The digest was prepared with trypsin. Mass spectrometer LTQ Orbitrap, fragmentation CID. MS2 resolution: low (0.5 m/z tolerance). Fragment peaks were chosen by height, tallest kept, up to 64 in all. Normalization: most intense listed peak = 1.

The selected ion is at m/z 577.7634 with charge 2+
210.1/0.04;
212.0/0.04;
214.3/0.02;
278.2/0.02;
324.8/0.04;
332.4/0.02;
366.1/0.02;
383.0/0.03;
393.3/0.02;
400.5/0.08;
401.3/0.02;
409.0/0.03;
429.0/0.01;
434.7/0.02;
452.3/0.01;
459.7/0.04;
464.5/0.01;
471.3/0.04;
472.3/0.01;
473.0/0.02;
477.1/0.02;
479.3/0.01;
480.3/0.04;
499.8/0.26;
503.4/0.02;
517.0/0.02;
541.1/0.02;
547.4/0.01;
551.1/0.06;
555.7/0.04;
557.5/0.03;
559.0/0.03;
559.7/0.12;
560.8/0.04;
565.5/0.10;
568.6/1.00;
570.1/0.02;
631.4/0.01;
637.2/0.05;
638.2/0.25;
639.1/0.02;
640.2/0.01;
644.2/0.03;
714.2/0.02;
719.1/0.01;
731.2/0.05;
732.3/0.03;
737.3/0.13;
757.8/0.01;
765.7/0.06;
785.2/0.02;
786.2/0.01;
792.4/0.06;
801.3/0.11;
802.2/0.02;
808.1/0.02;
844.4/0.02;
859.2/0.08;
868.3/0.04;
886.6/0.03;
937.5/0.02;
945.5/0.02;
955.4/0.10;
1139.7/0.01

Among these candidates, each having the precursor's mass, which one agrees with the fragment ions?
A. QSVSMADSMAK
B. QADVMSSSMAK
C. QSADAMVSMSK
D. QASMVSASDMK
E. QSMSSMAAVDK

Answer: D

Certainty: 0.99
Peak assignments: 551.1 is y5, 638.2 is y6, 737.3 is y7, 868.3 is y8, 955.4 is y9, 568.6 is precursor-H2O++, 639.1 is y6 iso1